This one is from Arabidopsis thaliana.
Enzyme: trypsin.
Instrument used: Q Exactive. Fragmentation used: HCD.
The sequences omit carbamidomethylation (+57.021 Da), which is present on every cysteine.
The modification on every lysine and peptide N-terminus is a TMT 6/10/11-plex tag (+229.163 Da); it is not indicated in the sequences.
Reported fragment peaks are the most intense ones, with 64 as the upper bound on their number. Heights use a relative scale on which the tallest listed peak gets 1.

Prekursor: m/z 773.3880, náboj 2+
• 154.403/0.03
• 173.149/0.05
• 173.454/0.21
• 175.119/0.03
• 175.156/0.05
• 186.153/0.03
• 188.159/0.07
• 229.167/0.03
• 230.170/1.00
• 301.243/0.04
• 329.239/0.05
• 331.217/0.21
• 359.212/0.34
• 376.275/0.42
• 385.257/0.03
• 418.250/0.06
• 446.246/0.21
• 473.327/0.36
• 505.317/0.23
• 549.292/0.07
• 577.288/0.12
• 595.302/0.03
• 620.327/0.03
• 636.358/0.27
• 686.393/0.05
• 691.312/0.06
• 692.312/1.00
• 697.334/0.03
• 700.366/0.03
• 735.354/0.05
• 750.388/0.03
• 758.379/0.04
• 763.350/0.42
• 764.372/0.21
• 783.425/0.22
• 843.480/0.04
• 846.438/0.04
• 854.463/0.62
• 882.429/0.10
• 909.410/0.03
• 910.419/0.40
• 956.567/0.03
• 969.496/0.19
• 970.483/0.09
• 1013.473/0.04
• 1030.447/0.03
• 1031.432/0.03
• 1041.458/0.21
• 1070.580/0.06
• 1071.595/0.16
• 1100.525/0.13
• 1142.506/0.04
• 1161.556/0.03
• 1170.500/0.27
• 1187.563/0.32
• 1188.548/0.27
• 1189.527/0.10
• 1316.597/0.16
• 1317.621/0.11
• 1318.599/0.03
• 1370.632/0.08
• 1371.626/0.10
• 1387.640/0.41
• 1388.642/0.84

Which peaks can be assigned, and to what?
376.28 = y1, 505.32 = y2, 636.36 = y3, 783.43 = y4, 854.46 = y5, 969.50 = y6, 1100.53 = y7, 1187.56 = y8, 359.21 = b1, 446.25 = b2, 577.29 = b3, 692.31 = b4, 763.35 = b5, 910.42 = b6, 1041.46 = b7, 1170.50 = b8, 331.22 = a1, 418.25 = a2, 549.29 = a3, 735.35 = a5, 882.43 = a6, 1142.51 = a8, 230.17 = intact tag

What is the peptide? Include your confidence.
ESMDAFMEK
Probability: 0.99

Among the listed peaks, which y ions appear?
y1, y2, y3, y4, y5, y6, y7 and y8.

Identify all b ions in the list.
b1, b2, b3, b4, b5, b6, b7 and b8.

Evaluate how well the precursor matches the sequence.
From the calculated m/z, 773.3883, an error of -0.4 ppm follows.

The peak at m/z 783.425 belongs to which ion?
m/z 783.425, ion y4, the last 4 residues (FMEK), charge 1+.